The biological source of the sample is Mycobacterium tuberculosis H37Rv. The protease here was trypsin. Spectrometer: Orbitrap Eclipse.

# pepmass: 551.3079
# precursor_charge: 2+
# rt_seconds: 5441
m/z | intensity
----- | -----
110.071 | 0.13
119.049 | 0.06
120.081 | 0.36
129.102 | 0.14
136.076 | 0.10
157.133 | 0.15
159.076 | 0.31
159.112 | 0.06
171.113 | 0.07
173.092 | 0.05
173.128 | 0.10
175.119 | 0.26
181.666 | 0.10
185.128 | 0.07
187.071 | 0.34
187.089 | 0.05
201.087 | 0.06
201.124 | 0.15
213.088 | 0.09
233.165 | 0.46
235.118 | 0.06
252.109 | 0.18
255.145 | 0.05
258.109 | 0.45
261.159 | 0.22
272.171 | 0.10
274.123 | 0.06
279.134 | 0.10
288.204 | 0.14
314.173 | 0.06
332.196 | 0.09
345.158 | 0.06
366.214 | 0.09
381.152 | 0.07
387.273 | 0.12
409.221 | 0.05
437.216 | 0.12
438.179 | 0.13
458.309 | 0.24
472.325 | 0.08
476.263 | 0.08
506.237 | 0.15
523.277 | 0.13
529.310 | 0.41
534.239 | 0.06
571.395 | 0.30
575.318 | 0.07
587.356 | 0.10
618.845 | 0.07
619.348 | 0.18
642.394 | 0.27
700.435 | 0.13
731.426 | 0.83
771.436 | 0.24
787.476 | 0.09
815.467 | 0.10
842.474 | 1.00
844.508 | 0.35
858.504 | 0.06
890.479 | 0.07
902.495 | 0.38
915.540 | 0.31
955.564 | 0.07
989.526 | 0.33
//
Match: DAALC[+57.0215]LAVLR, 99%
PTMs: carbamidomethylation on C5; Theoretical neutral mass: 1100.6012 Da; Error: +0.0 ppm; Share of listed intensity explained: 33%; Bond coverage: 8 of 9; Organism: Mycobacterium tuberculosis; Order not shown by the fragments: D1-A2
Peak labels: y6+ at 731.426, b3+ at 258.109, y7+ at 844.508, b2+ at 187.071, y8+ at 915.540, a2+ at 159.076, y5+ at 571.395, y1+ at 175.119, y4+ at 458.309, y2+ at 288.204, y3+ at 387.273, y6++ at 366.214, int ALC[+57.0215] at 345.158
Probably mixed in: FLAELGSLPR, 2+, precursor 551.82. Ions: b2+ at 261.159, y2+ at 272.171, b3+ at 332.196, y5+ at 529.310, y6+ at 642.394, y7+ at 771.436, y8+ at 842.474, y9+ at 955.564